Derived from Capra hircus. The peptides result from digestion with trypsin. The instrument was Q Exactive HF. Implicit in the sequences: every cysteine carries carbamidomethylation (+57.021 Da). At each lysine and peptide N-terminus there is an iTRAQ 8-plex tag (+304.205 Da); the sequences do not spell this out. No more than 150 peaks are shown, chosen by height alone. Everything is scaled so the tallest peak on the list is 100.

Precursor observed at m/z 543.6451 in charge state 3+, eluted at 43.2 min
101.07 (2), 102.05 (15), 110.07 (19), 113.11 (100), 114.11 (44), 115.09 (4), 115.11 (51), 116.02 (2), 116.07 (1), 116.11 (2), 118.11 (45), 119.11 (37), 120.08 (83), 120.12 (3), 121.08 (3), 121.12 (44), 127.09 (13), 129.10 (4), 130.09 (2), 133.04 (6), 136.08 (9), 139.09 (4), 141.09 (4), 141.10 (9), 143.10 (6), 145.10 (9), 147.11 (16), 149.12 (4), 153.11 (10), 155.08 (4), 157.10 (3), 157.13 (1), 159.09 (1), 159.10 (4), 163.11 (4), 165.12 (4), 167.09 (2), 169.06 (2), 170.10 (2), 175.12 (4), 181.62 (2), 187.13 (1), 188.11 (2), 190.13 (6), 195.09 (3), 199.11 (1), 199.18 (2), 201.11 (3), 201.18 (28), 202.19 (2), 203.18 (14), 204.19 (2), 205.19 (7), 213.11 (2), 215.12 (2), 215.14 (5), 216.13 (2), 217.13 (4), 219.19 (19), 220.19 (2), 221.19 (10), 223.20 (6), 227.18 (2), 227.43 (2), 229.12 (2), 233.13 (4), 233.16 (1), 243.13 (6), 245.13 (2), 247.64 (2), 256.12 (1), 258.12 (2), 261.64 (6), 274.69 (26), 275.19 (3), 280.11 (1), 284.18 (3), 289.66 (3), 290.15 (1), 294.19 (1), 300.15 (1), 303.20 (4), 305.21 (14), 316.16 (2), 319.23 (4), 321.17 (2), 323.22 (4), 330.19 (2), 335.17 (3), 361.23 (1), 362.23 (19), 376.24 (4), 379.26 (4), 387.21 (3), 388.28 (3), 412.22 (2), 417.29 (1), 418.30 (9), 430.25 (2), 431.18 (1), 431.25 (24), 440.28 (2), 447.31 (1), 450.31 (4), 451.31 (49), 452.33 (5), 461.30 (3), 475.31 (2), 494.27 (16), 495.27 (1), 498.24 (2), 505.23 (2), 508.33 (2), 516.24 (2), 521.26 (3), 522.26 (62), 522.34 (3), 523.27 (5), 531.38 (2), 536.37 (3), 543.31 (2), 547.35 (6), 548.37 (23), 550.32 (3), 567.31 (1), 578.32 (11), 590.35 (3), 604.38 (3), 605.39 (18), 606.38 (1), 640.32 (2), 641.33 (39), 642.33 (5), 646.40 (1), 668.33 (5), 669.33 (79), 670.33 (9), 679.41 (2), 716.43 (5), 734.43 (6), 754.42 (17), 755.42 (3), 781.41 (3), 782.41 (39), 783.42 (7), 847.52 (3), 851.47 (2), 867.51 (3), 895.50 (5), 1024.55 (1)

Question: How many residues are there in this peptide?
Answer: 9 residues.

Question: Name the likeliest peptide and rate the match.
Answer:
* GCFLLEGPK: 0.99

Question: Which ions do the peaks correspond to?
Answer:
ion	m/z
y1+	451.31
y2+	548.37
y2++	274.69
y3+	605.39
y3++	303.20
y4+	734.43
y5+	847.52
b1+	362.23
b2+	522.26
b3+	669.33
b4+	782.41
b5+	895.50
b6+	1024.55
y4-H2O+	716.43
a2+	494.27
a3+	641.33
a4+	754.42
int GP-CO	127.09
int GP	155.08
int LE	243.13
int LEG	300.15
imm E	102.05
imm C(cam)	133.04
intact tag	305.21
reporter	113.11
reporter	114.11
reporter	115.11
reporter	116.11
reporter	118.11
reporter	119.11
reporter	120.12
reporter	121.12
y2++ M+1	275.19
a2+ M+1	495.27
b2+ M+1	523.27
a3+ M+1	642.33
b3+ M+1	670.33
a4+ M+1	755.42
b4+ M+1	783.42

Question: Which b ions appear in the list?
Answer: b1, b2, b3, b4, b5 and b6.

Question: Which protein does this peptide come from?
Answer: Albumin (B3VHM9), residues 565 to 573 (not unique: other genes encoding it, 1).

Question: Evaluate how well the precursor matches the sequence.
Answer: Theoretical m/z 543.6479; mass error -5.1 ppm.